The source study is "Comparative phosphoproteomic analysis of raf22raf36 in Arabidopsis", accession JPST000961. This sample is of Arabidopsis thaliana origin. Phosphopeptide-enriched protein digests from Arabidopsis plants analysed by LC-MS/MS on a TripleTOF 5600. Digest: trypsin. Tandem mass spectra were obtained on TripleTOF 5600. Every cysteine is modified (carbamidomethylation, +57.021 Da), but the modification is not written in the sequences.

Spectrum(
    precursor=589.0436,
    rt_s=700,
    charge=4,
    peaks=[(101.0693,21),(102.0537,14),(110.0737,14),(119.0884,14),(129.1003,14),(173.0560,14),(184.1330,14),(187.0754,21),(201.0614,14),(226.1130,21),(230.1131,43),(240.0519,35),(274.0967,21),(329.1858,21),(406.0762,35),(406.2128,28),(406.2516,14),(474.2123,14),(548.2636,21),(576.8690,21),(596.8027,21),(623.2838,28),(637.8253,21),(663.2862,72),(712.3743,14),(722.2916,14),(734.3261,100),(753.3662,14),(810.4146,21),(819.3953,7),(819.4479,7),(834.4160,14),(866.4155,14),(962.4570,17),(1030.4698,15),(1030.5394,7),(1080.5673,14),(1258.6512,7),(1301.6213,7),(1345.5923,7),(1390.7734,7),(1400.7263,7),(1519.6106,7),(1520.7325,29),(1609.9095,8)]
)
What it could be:
* TQVVAGTM(ox)HHLTVEVADGETNK (90%)
Modifications: oxidation on M8 | Precursor error: +3.1 ppm | Bond coverage: 7 of 21 | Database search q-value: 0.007
Peak identities:
101.0693 immonium Q
102.0537 immonium E
110.0737 immonium H
129.1003 y(1)-H2O
173.0560 int(DG)
230.1131 b(2)
329.1858 b(3)
474.2123 y(4)-NH3
548.2636 y(5)
637.8253 b(12)-H2O(2+)
663.2862 y(6)
734.3261 y(7)
810.4146 b(15)(2+)
962.4570 y(9)
1258.6512 y(12)-NH3
1520.7325 b(14)